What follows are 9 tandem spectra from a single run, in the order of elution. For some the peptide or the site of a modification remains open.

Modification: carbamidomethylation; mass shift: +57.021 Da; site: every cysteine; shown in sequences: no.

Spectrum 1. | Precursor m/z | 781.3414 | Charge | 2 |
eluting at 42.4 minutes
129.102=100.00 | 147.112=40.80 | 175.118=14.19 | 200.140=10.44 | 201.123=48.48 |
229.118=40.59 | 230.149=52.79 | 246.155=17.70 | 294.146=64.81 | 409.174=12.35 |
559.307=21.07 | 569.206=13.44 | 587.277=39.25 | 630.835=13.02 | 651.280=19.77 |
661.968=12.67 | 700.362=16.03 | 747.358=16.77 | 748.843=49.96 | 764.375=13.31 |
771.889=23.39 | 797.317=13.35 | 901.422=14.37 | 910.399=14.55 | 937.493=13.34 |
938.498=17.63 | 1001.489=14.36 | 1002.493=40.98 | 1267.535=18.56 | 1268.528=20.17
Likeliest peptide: VEEGMNHINQDM(ox)K selected as M+1 (secure, 99%)
Order not shown by the fragments: V1-E2, E3-N6, N9-Q10
Matched peaks:
147.112: y1
294.146: y2
409.174: y3
651.280: y5
764.375: y6
901.422: y7
229.118: b2
797.317: b7
910.399: b8
1267.535: b11
129.102: y1-H2O
230.149: y2-CH4SO
587.277: y5-CH4SO
700.362: y6-CH4SO
201.123: a2
748.843: precursor-CH4SO++
1268.528: b11 isotope

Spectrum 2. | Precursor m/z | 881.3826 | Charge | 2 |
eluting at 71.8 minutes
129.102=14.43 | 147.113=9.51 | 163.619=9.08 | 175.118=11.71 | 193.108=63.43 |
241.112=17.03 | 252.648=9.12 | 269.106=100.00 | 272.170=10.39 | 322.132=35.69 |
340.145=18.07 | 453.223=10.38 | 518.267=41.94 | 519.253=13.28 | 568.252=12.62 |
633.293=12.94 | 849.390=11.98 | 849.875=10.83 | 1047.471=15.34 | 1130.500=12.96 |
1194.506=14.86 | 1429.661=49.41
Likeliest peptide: HMALDM(ox)GN(deam)EIDTQNR (outside chance, 35%)
Matched peaks:
175.118: y1
518.267: y4
633.293: y5
1047.471: y9
1194.506: y10
269.106: b2
340.145: b3
453.223: b4
568.252: b5
1130.500: y10-CH4SO
322.132: b3-H2O
241.112: a2

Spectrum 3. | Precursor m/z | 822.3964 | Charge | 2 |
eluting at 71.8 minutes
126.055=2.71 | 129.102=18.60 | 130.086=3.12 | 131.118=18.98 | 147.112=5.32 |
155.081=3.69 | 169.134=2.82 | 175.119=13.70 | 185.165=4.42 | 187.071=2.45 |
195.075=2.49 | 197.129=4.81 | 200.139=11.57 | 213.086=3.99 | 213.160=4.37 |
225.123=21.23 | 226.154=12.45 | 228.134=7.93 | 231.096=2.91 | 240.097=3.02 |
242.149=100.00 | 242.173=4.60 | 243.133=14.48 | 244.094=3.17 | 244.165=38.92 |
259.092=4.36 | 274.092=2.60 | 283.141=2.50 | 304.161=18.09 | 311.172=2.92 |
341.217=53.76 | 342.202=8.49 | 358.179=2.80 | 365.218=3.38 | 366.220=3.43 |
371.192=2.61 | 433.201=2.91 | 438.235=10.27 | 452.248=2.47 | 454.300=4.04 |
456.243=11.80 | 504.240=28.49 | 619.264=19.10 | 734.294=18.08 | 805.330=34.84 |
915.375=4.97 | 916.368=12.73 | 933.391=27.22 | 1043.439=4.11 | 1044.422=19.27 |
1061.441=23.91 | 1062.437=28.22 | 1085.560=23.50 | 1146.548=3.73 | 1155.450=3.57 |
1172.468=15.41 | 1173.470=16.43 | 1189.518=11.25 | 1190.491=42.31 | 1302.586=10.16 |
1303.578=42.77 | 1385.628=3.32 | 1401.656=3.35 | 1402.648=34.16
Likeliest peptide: IQVLQ(deam)QQADDAEER (probable, 95%)
Precursor mass error: -1.0 ppm
Order not shown by the fragments: I1-Q2
Matched peaks:
175.119: y1
304.161: y2
433.201: y3
504.240: y4
619.264: y5
734.294: y6
805.330: y7
933.391: y8
1061.441: y9
1190.491: y10
1303.578: y11
1402.648: y12
242.149: b2
341.217: b3
454.300: b4
915.375: y8-H2O
916.368: y8-NH3
1043.439: y9-H2O
1044.422: y9-NH3
1172.468: y10-H2O
1173.470: y10-NH3
225.123: b2-NH3
185.165: internal-VL-CO
187.071: internal-AD
200.139: internal-QV-CO
213.160: internal-VL
228.134: internal-QV
231.096: internal-EE-CO
243.133: internal-LQ(deam)
259.092: internal-EE
342.202: internal-VLQ(deam)
371.192: internal-LQ(deam)Q
1062.437: y9 isotope

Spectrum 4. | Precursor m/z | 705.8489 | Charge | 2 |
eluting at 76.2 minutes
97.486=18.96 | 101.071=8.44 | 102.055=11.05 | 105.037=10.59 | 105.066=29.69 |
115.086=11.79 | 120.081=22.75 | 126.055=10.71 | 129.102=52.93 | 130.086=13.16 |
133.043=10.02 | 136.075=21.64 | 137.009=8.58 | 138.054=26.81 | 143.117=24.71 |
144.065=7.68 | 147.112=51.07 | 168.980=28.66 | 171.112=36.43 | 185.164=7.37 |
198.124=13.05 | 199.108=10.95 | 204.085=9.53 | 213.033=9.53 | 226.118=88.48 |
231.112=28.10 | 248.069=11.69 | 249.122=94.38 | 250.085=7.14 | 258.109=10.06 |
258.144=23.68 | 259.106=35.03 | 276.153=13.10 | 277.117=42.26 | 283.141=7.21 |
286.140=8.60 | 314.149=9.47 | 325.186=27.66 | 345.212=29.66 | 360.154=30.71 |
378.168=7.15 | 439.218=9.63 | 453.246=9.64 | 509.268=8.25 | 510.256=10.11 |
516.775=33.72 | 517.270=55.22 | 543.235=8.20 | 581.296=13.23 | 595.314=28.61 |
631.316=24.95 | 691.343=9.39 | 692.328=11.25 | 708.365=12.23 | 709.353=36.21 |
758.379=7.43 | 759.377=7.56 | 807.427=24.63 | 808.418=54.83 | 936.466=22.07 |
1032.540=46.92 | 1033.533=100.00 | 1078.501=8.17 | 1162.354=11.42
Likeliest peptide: EFTPQVQAAYQ(deam)K (secure, 99%)
Precursor mass error: +0.4 ppm
Order not shown by the fragments: E1-F2
Matched peaks:
147.112: y1
276.153: y2
439.218: y3
510.256: y4
581.296: y5
709.353: y6
808.418: y7
936.466: y8
1033.533: y9
517.270: y9++
277.117: b2
378.168: b3
129.102: y1-H2O
130.086: y1-NH3
258.144: y2-H2O
692.328: y6-NH3
259.106: b2-H2O
360.154: b3-H2O
102.055: a1
249.122: a2
171.112: internal-TP-CO
198.124: internal-PQ-CO
199.108: internal-TP
226.118: internal-PQ
325.186: internal-PQV
453.246: internal-PQVQ
101.071: imm. Q
120.081: imm. F
136.075: imm. Y

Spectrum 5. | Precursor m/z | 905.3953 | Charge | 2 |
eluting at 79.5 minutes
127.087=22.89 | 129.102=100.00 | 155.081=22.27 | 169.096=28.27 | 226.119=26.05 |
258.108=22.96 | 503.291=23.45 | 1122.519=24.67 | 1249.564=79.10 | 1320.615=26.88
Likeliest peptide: EQCAAGAGCCLQSAIGR selected as M+1 (probable, 90%)
Order not shown by the fragments: E1-Q2, C3-A4, G6-Q12, S13-R17
Matched peaks:
503.291: y5
1249.564: y12
1320.615: y13
258.108: b2

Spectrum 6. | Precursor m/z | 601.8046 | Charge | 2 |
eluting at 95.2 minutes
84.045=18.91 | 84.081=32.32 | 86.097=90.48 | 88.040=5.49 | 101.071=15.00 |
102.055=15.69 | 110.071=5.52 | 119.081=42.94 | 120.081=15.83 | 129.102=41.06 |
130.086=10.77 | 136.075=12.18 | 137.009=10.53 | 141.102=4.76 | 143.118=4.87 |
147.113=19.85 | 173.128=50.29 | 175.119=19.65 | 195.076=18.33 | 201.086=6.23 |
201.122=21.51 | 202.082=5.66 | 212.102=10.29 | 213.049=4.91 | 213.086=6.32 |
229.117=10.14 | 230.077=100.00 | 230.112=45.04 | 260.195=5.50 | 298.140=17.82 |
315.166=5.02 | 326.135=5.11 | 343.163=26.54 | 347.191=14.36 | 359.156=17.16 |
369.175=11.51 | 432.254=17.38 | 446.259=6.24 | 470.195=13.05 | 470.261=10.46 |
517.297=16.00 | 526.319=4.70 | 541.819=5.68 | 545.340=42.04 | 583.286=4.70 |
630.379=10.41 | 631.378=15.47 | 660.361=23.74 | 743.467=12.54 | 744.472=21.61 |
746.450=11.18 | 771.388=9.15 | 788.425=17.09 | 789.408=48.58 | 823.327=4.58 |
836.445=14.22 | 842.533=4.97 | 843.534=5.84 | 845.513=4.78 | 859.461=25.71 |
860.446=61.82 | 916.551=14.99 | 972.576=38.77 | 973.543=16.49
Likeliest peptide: DNLAQ(deam)DLGTVR (secure, 99%)
Precursor mass error: +0.6 ppm
Order not shown by the fragments: D1-N2, G8-V10
Matched peaks:
175.119: y1
432.254: y4
545.340: y5
660.361: y6
789.408: y7
860.446: y8
973.543: y9
230.077: b2
343.163: b3
771.388: y7-H2O
213.049: b2-NH3
326.135: b3-NH3
88.040: a1
202.082: a2
315.166: a3
86.097: imm. L/I

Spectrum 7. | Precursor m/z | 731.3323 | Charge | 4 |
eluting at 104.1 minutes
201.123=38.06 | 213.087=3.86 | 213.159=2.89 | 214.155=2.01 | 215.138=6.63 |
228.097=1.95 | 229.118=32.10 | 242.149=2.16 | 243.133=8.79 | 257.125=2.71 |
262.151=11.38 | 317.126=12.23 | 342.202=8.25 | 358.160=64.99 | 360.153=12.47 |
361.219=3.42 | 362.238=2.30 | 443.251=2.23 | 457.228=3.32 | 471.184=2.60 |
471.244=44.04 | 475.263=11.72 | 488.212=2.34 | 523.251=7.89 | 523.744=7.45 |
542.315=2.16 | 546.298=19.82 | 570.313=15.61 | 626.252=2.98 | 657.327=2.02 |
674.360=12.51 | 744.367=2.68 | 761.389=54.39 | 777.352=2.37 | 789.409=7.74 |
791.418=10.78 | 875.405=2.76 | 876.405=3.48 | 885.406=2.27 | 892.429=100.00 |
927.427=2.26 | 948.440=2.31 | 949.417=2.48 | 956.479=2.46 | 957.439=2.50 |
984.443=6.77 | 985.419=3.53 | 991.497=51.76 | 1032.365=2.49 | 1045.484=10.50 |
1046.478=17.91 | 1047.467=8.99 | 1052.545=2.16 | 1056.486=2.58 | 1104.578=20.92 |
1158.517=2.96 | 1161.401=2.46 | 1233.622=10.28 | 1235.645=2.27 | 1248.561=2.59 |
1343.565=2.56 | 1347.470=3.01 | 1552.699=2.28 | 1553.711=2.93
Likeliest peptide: MGQAGSTISNSHAQPFDFPDDNQN(deam)SKK (outside chance, 35%) or MGQAGSTISNSHAQPFDFPDDN(deam)QNSKK (outside chance, 25%) or MGQAGSTISNSHAQPFDFPDDNQ(deam)NSKK (outside chance, 15%)
Matched peaks, taking the likeliest candidate:
362.238: y3
949.417: y8
1046.478: y9
523.744: y9++
1552.699: y13
876.405: y15++
1045.484: y18++
317.126: b3
1553.711: y13 isotope

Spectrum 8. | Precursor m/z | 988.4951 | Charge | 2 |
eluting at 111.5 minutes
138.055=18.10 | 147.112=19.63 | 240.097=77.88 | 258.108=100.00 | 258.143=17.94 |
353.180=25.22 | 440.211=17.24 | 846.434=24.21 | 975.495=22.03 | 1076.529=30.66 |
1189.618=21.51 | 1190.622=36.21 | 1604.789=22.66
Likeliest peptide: EQLSAQELTECGLQIQK selected as M+1 (probable, 90%)
Order not shown by the fragments: E1-Q2, S4-E7, E10-Q16
Matched peaks:
147.112: y1
975.495: y8
1076.529: y9
1189.618: y10
1604.789: y14
258.108: b2
258.143: y2-NH3
240.097: b2-H2O
353.180: b3-H2O
440.211: b4-H2O
1190.622: y10 isotope

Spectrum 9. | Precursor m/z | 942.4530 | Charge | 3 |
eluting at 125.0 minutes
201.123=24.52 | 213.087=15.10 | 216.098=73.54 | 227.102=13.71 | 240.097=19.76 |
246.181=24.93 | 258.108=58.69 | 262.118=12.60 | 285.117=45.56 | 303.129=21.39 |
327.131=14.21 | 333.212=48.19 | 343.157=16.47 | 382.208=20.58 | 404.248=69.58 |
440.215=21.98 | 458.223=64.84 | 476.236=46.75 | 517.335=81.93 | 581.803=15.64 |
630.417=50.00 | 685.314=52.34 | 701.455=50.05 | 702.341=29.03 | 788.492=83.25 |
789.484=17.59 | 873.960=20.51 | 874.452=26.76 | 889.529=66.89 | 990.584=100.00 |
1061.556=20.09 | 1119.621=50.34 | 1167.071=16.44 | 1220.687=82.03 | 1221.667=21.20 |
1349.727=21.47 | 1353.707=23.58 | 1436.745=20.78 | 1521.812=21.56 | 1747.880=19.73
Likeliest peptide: TSSLSPGLNTSN(deam)GDGSETETTSAILASVK (favoured, 75%) or TSSLSPGLN(deam)TSNGDGSETETTSAILASVK (outside chance, 15%)
Matched peaks, taking the likeliest candidate:
246.181: y2
333.212: y3
404.248: y4
517.335: y5
630.417: y6
701.455: y7
788.492: y8
889.529: y9
990.584: y10
1119.621: y11
1220.687: y12
1349.727: y13
1436.745: y14
476.236: b5
1167.071: y24-NH3++
258.108: b3-H2O
458.223: b5-H2O
201.123: internal-SL
216.098: internal-NT
285.117: internal-NTS-H2O
303.129: internal-NTS
382.208: internal-PGLN

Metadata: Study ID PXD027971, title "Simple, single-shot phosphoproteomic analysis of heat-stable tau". Organisms in this study: Macaca mulatta and Rattus norvegicus. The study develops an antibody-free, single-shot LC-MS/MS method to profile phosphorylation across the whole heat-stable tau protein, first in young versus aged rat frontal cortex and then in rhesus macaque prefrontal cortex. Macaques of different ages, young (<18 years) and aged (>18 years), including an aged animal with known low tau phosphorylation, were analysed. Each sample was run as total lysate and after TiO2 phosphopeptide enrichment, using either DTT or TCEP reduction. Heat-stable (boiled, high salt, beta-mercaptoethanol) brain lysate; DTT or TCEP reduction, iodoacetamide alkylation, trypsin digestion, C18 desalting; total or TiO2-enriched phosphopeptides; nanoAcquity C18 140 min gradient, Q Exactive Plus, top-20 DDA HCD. The sample: material: dorsolateral prefrontal cortex; time: 19.5 years of age; age group: aged, low tau phosphorylation; extract: heat-stable fraction, total lysate (unenriched). Cleavage enzyme: trypsin.